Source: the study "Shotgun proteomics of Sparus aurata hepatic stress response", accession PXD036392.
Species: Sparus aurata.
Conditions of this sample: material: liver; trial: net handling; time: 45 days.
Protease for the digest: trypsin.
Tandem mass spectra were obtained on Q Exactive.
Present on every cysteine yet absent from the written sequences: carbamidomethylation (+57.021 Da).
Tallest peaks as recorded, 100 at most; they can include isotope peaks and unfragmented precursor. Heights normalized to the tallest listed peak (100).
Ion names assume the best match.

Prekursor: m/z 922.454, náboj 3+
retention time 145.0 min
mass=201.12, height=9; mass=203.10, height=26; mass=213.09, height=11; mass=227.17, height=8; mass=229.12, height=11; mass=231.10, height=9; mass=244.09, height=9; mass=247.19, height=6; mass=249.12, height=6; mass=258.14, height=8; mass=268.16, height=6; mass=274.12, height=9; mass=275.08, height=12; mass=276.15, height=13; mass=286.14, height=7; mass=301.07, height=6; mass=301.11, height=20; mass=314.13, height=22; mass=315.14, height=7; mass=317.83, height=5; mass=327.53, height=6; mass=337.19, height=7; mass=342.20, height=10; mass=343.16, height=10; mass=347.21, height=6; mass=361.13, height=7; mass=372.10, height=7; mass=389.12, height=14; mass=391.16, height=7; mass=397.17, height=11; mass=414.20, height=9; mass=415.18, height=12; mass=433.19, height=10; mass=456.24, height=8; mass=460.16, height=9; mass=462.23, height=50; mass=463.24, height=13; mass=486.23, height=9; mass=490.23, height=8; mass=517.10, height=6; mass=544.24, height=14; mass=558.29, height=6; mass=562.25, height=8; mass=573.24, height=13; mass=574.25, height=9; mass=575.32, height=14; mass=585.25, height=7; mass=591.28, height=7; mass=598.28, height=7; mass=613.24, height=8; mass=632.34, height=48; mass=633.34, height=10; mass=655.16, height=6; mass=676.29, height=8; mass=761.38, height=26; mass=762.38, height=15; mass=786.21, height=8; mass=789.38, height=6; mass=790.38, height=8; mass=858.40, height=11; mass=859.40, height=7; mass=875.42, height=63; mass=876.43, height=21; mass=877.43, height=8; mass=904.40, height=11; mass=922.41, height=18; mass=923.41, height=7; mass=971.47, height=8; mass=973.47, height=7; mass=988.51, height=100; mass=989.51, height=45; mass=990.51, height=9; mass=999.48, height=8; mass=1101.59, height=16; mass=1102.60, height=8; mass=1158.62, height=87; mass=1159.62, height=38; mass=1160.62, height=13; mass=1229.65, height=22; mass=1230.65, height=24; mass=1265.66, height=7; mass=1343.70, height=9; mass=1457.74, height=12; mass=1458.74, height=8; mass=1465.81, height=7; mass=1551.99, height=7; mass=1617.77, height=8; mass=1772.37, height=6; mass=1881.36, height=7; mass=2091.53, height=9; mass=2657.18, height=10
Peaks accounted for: {"988.51": "y8", "1158.62": "y10", "875.42": "y7", "462.23": "y3", "632.34": "y5", "989.51": "y8 M+1", "1159.62": "y10 M+1", "203.10": "b2", "761.38": "y6", "1230.65": "y11 M+1", "1229.65": "y11", "314.13": "b3-H2O", "876.43": "y7 M+1", "301.11": "int(NEG)", "1101.59": "y9", "762.38": "y6 M+1", "389.12": "int(CNN)", "575.32": "y4", "1160.62": "y10 M+2", "276.15": "y2", "463.24": "y3 M+1", "1457.74": "y13", "275.08": "int(CN)", "415.18": "b4-H2O", "229.12": "int(ID)", "904.40": "b9-H2O", "858.40": "y7-NH3", "213.09": "int(TE-H2O)", "343.16": "int(GGID)", "433.19": "b4", "633.34": "y5 M+1", "342.20": "int(IDI)", "414.20": "int(LNEG)", "231.10": "int(TE)", "244.09": "int(NE)", "1343.70": "y12", "274.12": "int(LC)", "486.23": "int(EGLW)", "990.51": "y8 M+2", "460.16": "int(CNNA)", "201.12": "int(ID-CO)", "877.43": "y7 M+2", "971.47": "y8-NH3", "1458.74": "y13 M+1", "258.14": "y2-H2O", "562.25": "b5-H2O", "227.17": "int(IL)", "1617.77": "y14", "676.29": "b7-H2O", "315.14": "b3-H2O M+1", "859.40": "y7-NH3 M+1", "286.14": "int(GID)", "789.38": "b8-H2O", "249.12": "int(TF)", "558.29": "y4-NH3"}
Leading candidate: TTETFGGIDILCNNAGILNEGLWEK
Reliability: confident
Close rivals: none close
Modified residues: only the fixed ones; Monoisotopic mass: 2764.3378 Da; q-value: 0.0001; Source protein: 15-hydroxyprostaglandin dehydrogenase [NAD(+)] (zgc:56585, A0A671YDM0)